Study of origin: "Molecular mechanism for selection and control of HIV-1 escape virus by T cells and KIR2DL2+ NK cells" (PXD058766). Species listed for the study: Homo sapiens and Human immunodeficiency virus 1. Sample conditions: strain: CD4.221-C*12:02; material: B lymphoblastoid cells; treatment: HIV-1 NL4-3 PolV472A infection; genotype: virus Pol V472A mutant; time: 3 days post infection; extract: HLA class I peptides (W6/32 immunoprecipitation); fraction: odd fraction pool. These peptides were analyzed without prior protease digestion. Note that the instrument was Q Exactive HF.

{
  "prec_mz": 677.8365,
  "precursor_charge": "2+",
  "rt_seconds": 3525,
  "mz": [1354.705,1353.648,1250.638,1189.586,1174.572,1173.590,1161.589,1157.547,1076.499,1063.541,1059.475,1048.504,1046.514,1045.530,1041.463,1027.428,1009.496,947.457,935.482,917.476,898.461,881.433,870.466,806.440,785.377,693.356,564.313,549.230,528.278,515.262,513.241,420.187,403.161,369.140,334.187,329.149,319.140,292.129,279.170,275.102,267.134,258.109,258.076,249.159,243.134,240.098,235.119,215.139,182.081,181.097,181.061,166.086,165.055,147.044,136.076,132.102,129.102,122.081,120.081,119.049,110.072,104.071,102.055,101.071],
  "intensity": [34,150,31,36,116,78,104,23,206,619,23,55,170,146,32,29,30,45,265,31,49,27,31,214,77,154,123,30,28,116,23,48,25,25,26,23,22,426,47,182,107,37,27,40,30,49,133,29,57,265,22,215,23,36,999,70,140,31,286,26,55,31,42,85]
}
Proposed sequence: YQQELERELF
Confidence: confident, 99%
Mods: none; Elemental formula: C61H91N15O20; Precursor mass error: +1.5 ppm; Share of listed intensity explained: 73%; Protein: ATP synthase peripheral stalk subunit F6, mitochondrial (ATP5PF, P18859); Residues: 67-76; Species: Homo sapiens; Observed mass: 1353.658 Da; Order not shown by the fragments: Y1-Q2
Fragment annotation:
136.076	imm Y
1063.541	y8
292.129	b2
120.081	imm F
935.482	y7
166.086	y1
806.440	y6
1076.499	b8
275.102	b2-NH3
1046.514	y8-NH3
693.356	y5
1045.530	y8-H2O
564.313	y4
1174.572	y9-NH3
1161.589	a9
101.071	imm Q
1173.590	y9-H2O
1048.504	a8
240.098	int QE-H2O
420.187	b3
279.170	y2
947.457	b7
102.055	imm E
258.109	int QE
1189.586	b9
917.476	y7-H2O
549.230	b4
243.134	int EL
215.139	int EL-CO
528.278	int ELER
403.161	b3-NH3
1059.475	b8-NH3